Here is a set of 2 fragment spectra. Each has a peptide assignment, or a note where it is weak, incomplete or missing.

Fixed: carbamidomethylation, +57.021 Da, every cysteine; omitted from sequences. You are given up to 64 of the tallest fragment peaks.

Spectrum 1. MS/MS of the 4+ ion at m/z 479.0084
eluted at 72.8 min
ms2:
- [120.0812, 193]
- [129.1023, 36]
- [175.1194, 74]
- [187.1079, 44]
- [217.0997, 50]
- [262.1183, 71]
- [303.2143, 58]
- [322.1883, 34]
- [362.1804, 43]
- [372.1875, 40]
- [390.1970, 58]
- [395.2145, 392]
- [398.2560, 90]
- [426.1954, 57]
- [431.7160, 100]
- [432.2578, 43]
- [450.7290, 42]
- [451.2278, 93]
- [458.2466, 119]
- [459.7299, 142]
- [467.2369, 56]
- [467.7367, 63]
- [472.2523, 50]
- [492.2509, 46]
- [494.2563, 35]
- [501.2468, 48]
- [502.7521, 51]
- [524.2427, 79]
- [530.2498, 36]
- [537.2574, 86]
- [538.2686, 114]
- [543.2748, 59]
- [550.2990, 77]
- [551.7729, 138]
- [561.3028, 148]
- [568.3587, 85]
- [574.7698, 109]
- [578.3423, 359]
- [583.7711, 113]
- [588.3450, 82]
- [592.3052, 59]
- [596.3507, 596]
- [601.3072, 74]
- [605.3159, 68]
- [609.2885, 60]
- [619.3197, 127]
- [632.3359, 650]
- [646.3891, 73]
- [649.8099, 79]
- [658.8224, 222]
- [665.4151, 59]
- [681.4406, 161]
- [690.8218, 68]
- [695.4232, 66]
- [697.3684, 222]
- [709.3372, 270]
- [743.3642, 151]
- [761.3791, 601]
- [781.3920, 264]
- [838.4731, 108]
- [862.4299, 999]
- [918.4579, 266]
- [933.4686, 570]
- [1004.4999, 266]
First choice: QRLPTIEAAATEAEEKR
Conf.: 98%
Formula: C80H137N25O29
Matched intensity: 54%
Precursor neutral mass: 1912.004 Da
Order not fixed by the main ion series: Q1-L3, P4-T5, I6-E7
Fragment matches:
175.12,y1
303.21,y2
432.26,y3
561.30,y4
632.34,y5
761.38,y6
862.43,y7
431.72,y7^2
933.47,y8
467.24,y8^2
1004.50,y9
502.75,y9^2
538.27,y10^2
398.26,b3
596.35,b5
838.47,b7
743.36,y6-18
372.19,y6-18^2
578.34,b5-18
568.36,a5
467.74,y8^2 isotope

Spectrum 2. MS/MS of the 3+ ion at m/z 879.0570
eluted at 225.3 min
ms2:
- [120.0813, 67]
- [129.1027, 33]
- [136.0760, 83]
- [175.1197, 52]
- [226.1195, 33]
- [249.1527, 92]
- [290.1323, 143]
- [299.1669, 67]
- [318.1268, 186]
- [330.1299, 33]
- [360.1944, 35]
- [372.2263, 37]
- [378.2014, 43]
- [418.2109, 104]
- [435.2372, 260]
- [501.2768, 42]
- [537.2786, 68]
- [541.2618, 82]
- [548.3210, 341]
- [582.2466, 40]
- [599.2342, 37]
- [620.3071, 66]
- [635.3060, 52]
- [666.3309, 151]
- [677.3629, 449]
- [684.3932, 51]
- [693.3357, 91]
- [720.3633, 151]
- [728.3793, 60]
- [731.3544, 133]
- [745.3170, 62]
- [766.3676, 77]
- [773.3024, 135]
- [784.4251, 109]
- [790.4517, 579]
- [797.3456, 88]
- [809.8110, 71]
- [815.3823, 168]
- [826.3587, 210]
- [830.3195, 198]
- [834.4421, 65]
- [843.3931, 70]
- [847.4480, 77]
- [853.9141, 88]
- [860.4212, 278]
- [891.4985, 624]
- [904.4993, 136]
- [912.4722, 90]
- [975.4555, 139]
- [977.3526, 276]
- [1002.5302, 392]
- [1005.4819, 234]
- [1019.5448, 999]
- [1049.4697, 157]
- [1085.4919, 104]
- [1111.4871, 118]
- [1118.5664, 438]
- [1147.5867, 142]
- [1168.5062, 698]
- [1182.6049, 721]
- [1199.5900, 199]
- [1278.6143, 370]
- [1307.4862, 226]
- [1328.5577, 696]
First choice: M(+15.99)HEDMIGM(+15.99)AEEFYQTLELPYR
Conf.: 55%
Alternative assignments: MHEDM(+15.99)IGM(+15.99)AEEFYQTLELPYR, probability 40%
The site of the modification is ambiguous.
Precursor neutral mass: 2634.149 Da
Fragment matches for the leading candidate:
175.12,y1
435.24,y3
548.32,y4
677.36,y5
790.45,y6
891.50,y7
1019.54,y8
1182.60,y9
773.30,b6
830.32,b7
977.35,b8
418.21,y3-17
1002.53,y8-17
501.28,y8-18^2
330.13,internal AEE
120.08,imm F
136.08,imm Y

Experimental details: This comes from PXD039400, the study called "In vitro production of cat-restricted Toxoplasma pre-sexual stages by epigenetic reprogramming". Species listed for the study: Homo sapiens and Toxoplasma gondii RH. Infected human fibroblasts were lysed in cell lysis buffer. Proteins were stacked on a NuPAGE gel and digested in-gel with trypsin. NanoLC-MS/MS used a 200 cm µPAC column, a 360-min gradient and a Q Exactive HF. Sample details: strain: RH AP2XII-1 mAID / AP2XI-2 mAID; material: infected human foreskin fibroblast cells; genotype: AP2XII-1 and AP2XI-2 conditional double knockdown (auxin-inducible degron); treatment: indole-3-acetic acid (AP2 depletion); time: 48 h; medium: DMEM with 10% fetal bovine serum. The digestion used trypsin. Acquisition was done on Q Exactive HF.